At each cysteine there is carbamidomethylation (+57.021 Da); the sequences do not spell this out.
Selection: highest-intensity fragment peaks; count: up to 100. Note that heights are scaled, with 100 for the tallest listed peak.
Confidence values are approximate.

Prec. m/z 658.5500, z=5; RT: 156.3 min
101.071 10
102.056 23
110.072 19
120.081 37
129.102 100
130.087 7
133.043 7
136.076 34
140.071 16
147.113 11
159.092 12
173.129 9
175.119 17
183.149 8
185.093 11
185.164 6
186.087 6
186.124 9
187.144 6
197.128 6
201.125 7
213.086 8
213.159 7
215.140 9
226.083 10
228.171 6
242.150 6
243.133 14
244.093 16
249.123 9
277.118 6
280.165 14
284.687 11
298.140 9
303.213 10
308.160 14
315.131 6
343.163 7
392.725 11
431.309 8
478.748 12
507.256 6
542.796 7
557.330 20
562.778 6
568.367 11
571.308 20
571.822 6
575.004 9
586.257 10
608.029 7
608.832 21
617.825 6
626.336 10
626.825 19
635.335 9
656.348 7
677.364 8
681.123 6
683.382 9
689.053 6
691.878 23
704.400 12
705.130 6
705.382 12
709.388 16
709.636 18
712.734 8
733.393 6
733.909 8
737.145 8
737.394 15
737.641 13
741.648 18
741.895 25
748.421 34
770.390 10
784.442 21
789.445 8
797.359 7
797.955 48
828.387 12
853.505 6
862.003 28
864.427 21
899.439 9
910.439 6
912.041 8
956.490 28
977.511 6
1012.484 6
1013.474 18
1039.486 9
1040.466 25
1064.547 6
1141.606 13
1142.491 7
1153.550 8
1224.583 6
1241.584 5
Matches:
- (pyro)-QTLENERGELANEVKVLLQGKGDSEHKRK	99%
Formula: C139H234N44O48
Calculated monoisotopic mass: 3287.7222 Da
Precursor error: -2.6 ppm
Neutral mass: 3287.714 Da
Stretches of unproven order: Q1-T2, L3-E9, N12-E13, G22-D23, S24-E25
Interpreted peaks: 101.071 [imm(Q)], 102.056 [imm(E)], 110.072 [imm(H)], 129.102 [y1-H2O], 130.087 [y1-NH3], 147.113 [y1], 185.093 [a2], 213.086 [b2], 284.687 [y4++], 303.213 [y2], 308.160 [b3-H2O], 315.131 [int(ANE)], 343.163 [int(NEV)], 392.725 [y6++], 431.309 [y3], 478.748 [y8++], 542.796 [y9++], 568.367 [y4], 571.308 [y10++], 575.004 [y15+++], 608.029 [y16+++], 626.336 [y11-H2O++], 626.825 [y11-NH3++], 635.335 [y11++], 689.053 [y18+++], 691.878 [y12++], 712.734 [y19+++], 748.421 [y13++], 784.442 [y6], 789.445 [y14-NH3++], 797.955 [y14++], 862.003 [y15++], 956.490 [y8], 1040.466 [b9], 1141.606 [y10], 1153.550 [b10], 1224.583 [b11]

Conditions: The origin of the sample is Homo sapiens. Sample details: material: peripheral blood mononuclear cells; treatment: inflammatory stimulation; extract: cytoplasmic protein fraction; method: Q Exactive, shotgun LC-MS/MS. Enzyme used for proteolysis: trypsin. Fragmentation used: HCD.